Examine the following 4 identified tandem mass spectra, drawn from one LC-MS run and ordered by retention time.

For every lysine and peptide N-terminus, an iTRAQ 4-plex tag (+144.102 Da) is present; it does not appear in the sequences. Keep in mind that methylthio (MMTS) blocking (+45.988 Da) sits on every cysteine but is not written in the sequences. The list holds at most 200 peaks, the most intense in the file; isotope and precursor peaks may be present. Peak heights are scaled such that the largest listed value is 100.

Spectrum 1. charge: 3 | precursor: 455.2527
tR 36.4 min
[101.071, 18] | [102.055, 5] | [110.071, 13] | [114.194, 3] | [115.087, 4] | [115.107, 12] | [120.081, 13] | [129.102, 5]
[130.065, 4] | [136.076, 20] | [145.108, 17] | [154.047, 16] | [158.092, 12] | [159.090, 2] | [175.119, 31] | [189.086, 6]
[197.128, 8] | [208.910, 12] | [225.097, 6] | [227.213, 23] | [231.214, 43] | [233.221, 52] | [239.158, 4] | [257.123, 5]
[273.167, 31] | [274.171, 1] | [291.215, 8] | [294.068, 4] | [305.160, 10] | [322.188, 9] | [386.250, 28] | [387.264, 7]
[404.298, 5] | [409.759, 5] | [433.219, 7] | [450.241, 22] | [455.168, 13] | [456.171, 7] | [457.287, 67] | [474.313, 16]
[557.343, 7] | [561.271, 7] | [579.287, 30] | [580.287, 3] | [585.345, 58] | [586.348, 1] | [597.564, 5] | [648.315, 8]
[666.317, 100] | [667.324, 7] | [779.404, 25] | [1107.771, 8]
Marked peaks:
immonium Q: 101.07
immonium E: 102.06
tag reporter: 115.11
immonium F: 120.08
cleaved tag: 145.11
y_1-NH3: 158.09
y_1: 175.12
b_1: 273.17
b_1 iso1: 274.17
y_2-NH3: 305.16
y_2: 322.19
b_2: 386.25
y_3-NH3: 433.22
y_3: 450.24
b_3: 457.29
y_4-H2O: 561.27
y_4: 579.29
y_4 iso1: 580.29
b_4: 585.35
b_4 iso1: 586.35
y_5: 666.32
y_5 iso1: 667.32
y_6: 779.40
Hits:
#1 QLAQISEQFR (prob. 0.99)
Molecular formula: C57[13C]3H98N17[15N]O18 | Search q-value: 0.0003

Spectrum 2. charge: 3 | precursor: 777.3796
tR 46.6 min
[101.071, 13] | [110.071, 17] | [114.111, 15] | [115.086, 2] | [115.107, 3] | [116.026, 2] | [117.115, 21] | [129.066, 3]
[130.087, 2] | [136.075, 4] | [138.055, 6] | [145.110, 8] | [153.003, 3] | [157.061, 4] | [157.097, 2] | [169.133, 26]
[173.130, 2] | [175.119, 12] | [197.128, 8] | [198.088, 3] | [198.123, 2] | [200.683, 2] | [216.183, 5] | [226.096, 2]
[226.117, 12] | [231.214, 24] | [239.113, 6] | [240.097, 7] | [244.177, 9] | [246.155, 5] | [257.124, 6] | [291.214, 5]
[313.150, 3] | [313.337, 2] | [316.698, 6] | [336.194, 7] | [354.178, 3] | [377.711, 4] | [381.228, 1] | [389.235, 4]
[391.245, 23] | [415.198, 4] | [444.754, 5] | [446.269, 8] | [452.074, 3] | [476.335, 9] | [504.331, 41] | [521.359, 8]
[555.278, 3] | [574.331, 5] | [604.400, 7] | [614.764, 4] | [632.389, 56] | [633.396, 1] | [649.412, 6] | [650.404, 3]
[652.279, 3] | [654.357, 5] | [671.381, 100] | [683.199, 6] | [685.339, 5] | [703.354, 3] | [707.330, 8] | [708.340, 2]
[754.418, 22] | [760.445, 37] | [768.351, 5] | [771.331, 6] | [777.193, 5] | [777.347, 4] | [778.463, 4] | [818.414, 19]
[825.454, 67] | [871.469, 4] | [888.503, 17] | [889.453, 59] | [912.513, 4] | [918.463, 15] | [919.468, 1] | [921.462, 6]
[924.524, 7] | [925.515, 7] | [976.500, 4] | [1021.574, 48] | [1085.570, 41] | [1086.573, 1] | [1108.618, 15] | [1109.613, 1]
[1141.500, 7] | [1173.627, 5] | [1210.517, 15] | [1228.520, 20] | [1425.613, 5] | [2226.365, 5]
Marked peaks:
immonium Q: 101.07
tag reporter: 114.11
tag reporter: 115.11
tag reporter: 117.12
cleaved tag: 145.11
y_1: 175.12
a_1: 216.18
b_1: 244.18
y_2: 246.16
b_2: 391.25
int(PVAM(ox)): 415.20
a_3: 476.34
b_3: 504.33
b_4: 632.39
b_4 iso1: 633.40
b_5: 760.45
b_6: 888.50
Hits:
#1 VFLQQQCSPVAM(ox)QRCLAR (prob. 0.99)
Molecular formula: C94[13C]3H164N29[15N]O26S5 | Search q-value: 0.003

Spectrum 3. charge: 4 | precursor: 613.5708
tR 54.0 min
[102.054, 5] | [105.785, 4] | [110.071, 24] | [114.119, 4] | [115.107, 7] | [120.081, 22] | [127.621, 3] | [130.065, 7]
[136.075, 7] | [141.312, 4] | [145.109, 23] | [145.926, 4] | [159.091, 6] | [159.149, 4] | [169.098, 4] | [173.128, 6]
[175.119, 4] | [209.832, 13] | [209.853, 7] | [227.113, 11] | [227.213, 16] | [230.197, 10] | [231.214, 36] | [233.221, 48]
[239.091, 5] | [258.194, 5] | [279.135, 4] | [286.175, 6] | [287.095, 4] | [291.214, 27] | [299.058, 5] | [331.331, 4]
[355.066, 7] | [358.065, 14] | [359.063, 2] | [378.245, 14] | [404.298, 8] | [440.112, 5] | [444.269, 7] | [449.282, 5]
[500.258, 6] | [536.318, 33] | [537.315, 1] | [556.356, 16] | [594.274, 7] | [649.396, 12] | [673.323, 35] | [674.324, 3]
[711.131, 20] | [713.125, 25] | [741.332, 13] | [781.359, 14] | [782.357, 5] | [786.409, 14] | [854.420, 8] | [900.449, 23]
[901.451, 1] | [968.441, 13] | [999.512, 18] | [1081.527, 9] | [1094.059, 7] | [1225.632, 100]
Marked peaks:
immonium E: 102.05
tag reporter: 114.12
tag reporter: 115.11
immonium F: 120.08
cleaved tag: 145.11
a_1: 230.20
b_1: 258.19
y_1: 291.21
y_2: 378.25
y_3: 449.28
y_4: 536.32
y_5: 649.40
b_5: 673.32
b_5 iso1: 674.32
b_6: 786.41
b_7: 900.45
b_7 iso1: 901.45
b_8: 999.51
Hits:
#1 LGEDNINVVEGNEQFISASK (prob. 0.99)
Molecular formula: C100[13C]6H171N27[15N]2O37 | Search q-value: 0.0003

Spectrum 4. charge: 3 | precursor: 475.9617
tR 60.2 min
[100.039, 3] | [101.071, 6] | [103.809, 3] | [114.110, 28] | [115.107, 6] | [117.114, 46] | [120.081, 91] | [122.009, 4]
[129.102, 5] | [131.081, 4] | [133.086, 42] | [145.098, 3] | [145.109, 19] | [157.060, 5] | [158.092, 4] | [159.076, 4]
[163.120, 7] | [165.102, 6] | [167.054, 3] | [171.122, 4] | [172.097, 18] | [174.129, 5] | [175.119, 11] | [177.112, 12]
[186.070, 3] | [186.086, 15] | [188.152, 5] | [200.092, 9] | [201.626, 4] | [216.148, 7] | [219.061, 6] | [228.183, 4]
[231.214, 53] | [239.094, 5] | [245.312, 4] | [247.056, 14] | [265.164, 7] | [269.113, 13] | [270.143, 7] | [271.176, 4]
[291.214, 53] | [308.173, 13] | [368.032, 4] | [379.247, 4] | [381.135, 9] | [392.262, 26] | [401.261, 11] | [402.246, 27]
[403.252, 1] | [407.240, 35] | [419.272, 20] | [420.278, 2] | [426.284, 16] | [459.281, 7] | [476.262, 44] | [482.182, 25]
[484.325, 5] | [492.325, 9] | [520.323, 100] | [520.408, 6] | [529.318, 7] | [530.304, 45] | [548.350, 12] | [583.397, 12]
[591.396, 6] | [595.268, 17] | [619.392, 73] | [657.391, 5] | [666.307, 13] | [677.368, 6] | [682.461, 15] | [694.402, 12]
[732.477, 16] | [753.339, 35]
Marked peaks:
immonium Q: 101.07
tag reporter: 114.11
tag reporter: 115.11
tag reporter: 117.11
immonium F: 120.08
cleaved tag: 145.11
y_2-NH3(2+): 201.63
y_1: 291.21
b_1: 308.17
a_2: 379.25
y_2-H2O: 401.26
y_2-NH3: 402.25
y_2-NH3 iso1: 403.25
b_2: 407.24
y_2: 419.27
y_2 iso1: 420.28
a_3: 492.33
b_3: 520.32
y_3-H2O: 529.32
y_3-NH3: 530.30
a_4: 591.40
b_4: 619.39
y_4-NH3: 677.37
y_4: 694.40
b_5: 732.48
Hits:
#1 YVLVLFQQK (prob. 0.99)
Molecular formula: C64[13C]6H112N14[15N]2O15 | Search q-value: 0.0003

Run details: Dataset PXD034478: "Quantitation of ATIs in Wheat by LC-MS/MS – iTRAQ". The study's record names Triticum aestivum and Triticum turgidum subsp. durum. Flour extracted with 50% 1-propanol/Tris/DTT (total extractable protein), acetone precipitation, trypsin digestion, iTRAQ 4-plex labelling, high-pH RP fractionation into 12 fractions, nanoLC on PepMap C18 with Q Exactive HF DDA. Recorded for this sample: material: wholemeal flour (grain); extract: total extractable protein (50% 1-propanol, Tris-HCl, DTT), tryptic peptides; itraq mix: control cultivar (114, 116) and ATI-silenced line (115, 117). Proteolysis was carried out with trypsin. What were the spectra measured on? Q Exactive HF.